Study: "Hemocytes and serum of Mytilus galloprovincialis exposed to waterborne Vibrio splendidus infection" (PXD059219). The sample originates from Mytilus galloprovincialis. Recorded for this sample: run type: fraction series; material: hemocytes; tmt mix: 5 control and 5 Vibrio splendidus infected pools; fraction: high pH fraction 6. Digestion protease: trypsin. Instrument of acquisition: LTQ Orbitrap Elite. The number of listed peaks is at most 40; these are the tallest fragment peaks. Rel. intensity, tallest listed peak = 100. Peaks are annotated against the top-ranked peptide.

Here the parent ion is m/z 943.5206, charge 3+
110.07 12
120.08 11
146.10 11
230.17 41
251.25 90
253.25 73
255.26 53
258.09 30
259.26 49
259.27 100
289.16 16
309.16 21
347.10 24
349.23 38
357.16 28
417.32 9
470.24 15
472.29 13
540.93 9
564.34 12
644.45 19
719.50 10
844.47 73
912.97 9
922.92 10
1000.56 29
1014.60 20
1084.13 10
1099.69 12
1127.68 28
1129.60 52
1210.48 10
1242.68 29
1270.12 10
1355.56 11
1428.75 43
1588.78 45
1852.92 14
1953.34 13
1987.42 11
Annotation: 844.47 -> y7, 1000.56 -> y9, 1129.60 -> y10, 1242.68 -> y11, 1428.75 -> y13, 1588.78 -> y14, 644.45 -> b2, 472.29 -> b5++, 1014.60 -> b6, 1127.68 -> b7, 564.34 -> b7++, 1099.69 -> a7, 347.10 -> int C[Carbamidomethyl]GE, 357.16 -> int VPC[Carbamidomethyl], 470.24 -> int PC[Carbamidomethyl]VL, 230.17 -> tag ion
Best hit: [TMT6plex]-GK[TMT6plex]PSDALIC[Carbamidomethyl]GEIEGVPC[Carbamidomethyl]VLLSR
Reliability: fairly high
Alternative assignments: -
Calculated monoisotopic mass: 2827.5342 Da
Mass error: +2.1 ppm
Cleavages seen: 10 of 21
Source protein: S-methyl-5'-thioadenosine phosphorylase (MGAL_10B008149, A0A8B6EJH7)
Location: 34-55
Taxon: Mytilus galloprovincialis
Termini: one end was not made by the enzyme
Order not shown by the fragments: G1-K2, P3-D5, G10-E11, G14-V15, P16-R22